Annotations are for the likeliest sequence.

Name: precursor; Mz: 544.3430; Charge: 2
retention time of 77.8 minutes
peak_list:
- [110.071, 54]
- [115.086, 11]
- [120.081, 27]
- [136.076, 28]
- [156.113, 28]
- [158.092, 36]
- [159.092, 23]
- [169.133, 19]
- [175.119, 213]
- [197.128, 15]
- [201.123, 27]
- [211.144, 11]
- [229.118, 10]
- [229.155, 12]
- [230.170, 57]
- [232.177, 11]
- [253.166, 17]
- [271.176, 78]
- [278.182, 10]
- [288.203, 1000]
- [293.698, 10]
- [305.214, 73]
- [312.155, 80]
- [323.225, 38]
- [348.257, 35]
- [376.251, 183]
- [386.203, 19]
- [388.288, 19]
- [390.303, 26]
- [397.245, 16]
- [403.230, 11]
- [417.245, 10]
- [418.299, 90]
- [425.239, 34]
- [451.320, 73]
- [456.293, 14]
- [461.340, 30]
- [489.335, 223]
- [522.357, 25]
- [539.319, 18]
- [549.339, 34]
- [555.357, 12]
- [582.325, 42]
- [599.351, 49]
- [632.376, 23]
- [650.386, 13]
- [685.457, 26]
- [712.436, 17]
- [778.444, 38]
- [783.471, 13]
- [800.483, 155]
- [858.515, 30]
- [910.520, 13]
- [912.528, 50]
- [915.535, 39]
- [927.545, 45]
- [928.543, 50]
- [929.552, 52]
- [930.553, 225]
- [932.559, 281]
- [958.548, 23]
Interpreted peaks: y1 = 175.119 | y2 = 288.203 | y3 = 403.230 | y5 = 599.351 | y6 = 712.436 | b1 = 376.251 | b2 = 489.335 | b4 = 685.457 | b5 = 800.483 | y1-NH3 = 158.092 | y2-NH3 = 271.176 | y3-NH3 = 386.203 | y5-NH3 = 582.325 | a1 = 348.257 | a2 = 461.340 | internal PV-CO = 169.133 | internal PV = 197.128 | internal DL-CO = 201.123 | internal LP = 211.144 | internal DL = 229.118 | internal PVD = 312.155 | internal LPVD = 425.239 | whole tag = 305.214
Best hit: (+304.21)-ALPVDLR
Certainty: 90%
PTMs: a TMTpro tag on the N-terminus | Elemental formula: C43[13C]7H87N11[15N]2O13 | Matched intensity: 60% | Cleavages seen: 5 of 6 | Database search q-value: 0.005 | Residues whose order the peaks leave open: P3-V4

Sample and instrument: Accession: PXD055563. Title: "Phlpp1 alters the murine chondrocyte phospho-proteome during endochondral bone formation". Organism of origin: Mus musculus. The sample: material: chondrocytes; extract: total protein (unenriched); fraction: 07. Peptides were generated by digestion with trypsin. Spectrometer: Orbitrap Fusion Lumos.